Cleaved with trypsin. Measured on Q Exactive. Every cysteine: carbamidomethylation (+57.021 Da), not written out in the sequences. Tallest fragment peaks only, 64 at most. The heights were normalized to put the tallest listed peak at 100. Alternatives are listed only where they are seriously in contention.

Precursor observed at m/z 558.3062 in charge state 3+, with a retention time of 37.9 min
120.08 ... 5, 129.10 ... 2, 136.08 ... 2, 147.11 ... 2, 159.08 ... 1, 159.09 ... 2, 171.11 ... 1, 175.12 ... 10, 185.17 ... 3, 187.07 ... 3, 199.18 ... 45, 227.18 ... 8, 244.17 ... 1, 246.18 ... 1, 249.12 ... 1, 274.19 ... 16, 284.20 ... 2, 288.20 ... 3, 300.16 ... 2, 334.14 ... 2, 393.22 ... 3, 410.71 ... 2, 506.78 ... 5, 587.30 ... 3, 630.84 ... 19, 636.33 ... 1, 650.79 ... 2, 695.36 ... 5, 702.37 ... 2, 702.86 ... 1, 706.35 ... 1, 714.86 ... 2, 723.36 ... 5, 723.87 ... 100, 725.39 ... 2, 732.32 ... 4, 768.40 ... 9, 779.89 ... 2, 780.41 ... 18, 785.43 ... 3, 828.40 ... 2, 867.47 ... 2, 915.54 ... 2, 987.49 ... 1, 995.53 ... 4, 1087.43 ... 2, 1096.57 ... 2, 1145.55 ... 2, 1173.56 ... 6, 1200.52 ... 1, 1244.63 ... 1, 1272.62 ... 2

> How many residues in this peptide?
It has 15 residues.

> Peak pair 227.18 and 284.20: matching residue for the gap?
Subtraction gives 57.02, which matches the residue mass of glycine (G) (57.02).

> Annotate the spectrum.
  175.12 y1
  274.19 y2
  785.43 y6
  393.22 y6++
  506.78 y9++
  630.84 y11++
  695.36 y12++
  723.87 y13++
  780.41 y14++
  227.18 b2
  284.20 b3
  768.40 y6-NH3
  867.47 y7-NH3
  995.53 y9-NH3
  714.86 y13-H2O++
  1096.57 b11-H2O
  199.18 a2
  159.08 int. TG
  171.11 int. IG
  187.07 int. GE
  249.12 int. FT
  300.16 int. IGE
  334.14 int. GEF
  120.08 F immonium

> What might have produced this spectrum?
IIGEFTGAVPEREVR (98%)

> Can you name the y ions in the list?
y1, y2, y6, y9, y11, y12, y13 and y14.

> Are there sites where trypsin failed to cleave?
After R12; 1 in total.